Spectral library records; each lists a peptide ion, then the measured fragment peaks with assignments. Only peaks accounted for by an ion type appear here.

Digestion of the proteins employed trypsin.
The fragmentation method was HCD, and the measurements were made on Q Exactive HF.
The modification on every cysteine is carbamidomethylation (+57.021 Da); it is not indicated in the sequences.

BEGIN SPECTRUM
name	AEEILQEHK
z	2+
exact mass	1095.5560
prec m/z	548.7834
{101.0717, 44} imm. Q, {129.1027, 54} y1-H2O+,
{130.0866, 18} y1-NH3+, {173.0920, 100} a2+,
{201.0872, 98} b2+, {284.1711, 22} y2+,
{330.1292, 75} b3+, {541.2745, 24} y4+,
{654.3600, 73} y5+, {767.4531, 18} y6+,
{896.4965, 72} y7+
END SPECTRUM
Reliability: confident

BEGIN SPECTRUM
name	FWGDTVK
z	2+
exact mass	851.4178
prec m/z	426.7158
{120.0810, 100} imm. F, {129.1022, 6} y1-H2O+,
{130.0862, 5} y1-NH3+, {147.1130, 12} y1+,
{159.0920, 10} imm. W, {246.1814, 7} y2+,
{256.0922, 5} internal GDT-H2O, {274.1032, 14} internal GDT,
{306.1602, 35} a2+, {334.1534, 11} b2+,
{344.6685, 7} y6-NH3++, {347.2288, 13} y3+,
{373.1719, 2} internal GDTV, {460.1829, 1} internal WGDT,
{462.2550, 2} y4+, {501.2639, 4} y5-H2O+,
{519.2776, 84} y5+, {705.3561, 45} y6+
END SPECTRUM
Reliability: confident

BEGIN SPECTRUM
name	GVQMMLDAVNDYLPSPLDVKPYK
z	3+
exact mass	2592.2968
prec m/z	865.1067
{101.0712, 31} imm. Q, {129.1022, 44} a2+,
{136.0757, 29} imm. Y, {157.0971, 33} b2+,
{230.0771, 4} internal ND, {260.1059, 4} internal QM,
{285.1554, 75} b3+, {300.1535, 7} internal LDA,
{393.1393, 12} internal NDY, {407.2288, 28} y3+,
{416.1956, 16} b4+, {480.2814, 15} y8++,
{510.2553, 7} internal PSPLD, {547.2349, 9} b5+,
{572.3244, 23} y10++, {609.3237, 6} internal PSPLDV,
{634.3903, 11} y5+, {660.3206, 4} b6+,
{749.4185, 8} y6+, {959.5553, 18} y8+,
{967.4903, 8} y17++, {1024.0339, 11} y18++,
{1046.5908, 4} y9+, {1089.5541, 9} y19++,
{1143.6411, 100} y10+, {1256.7235, 14} y11+,
{1419.7832, 8} y12+, {1648.8470, 10} y14+
END SPECTRUM
Reliability: confident

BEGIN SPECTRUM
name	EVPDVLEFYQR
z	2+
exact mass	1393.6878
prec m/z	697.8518
{120.0809, 9} imm. F, {136.0757, 11} imm. Y,
{175.1191, 18} y1+, {185.0916, 26} internal PD-CO,
{201.1234, 75} a2+, {213.0869, 93} internal PD,
{229.1172, 24} b2+, {312.1548, 86} internal VPD,
{466.2402, 21} y3+, {583.7952, 100} y9++,
{613.3051, 51} y4+, {742.3508, 55} y5+,
{855.4385, 76} y6+, {954.5132, 36} y7+,
{1069.5275, 38} y8+, {1166.5807, 74} y9+
END SPECTRUM
Reliability: confident

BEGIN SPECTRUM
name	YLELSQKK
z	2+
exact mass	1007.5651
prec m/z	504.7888
{101.0707, 4} imm. Q, {129.1026, 22} y1-H2O+,
{130.0863, 10} y1-NH3+, {136.0757, 100} imm. Y,
{147.1125, 14} y1+, {215.1395, 3} internal LE-CO,
{216.0964, 3} internal SQ, {243.1334, 3} internal LE,
{249.1595, 100} a2+, {275.2087, 17} y2+,
{277.1552, 36} b2+, {357.7097, 9} y6-H2O++,
{406.1960, 9} b3+, {423.2576, 11} y7++,
{490.2954, 18} y4+, {603.3790, 29} y5+,
{714.4148, 18} y6-H2O+, {715.4078, 3} y6-NH3+,
{732.4268, 73} y6+, {845.5065, 24} y7+
END SPECTRUM
Reliability: confident

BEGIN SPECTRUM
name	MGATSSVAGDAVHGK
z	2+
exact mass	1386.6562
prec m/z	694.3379
{129.1023, 40} y1-H2O+, {147.1129, 32} y1+,
{189.0696, 28} b2+, {204.1340, 29} y2+,
{260.1059, 24} b3+, {341.1923, 24} y3+,
{511.3006, 26} y5+, {683.3497, 37} y7+,
{754.3823, 100} y8+, {940.4778, 27} y10+,
{1027.5201, 66} y11+
END SPECTRUM
Reliability: confident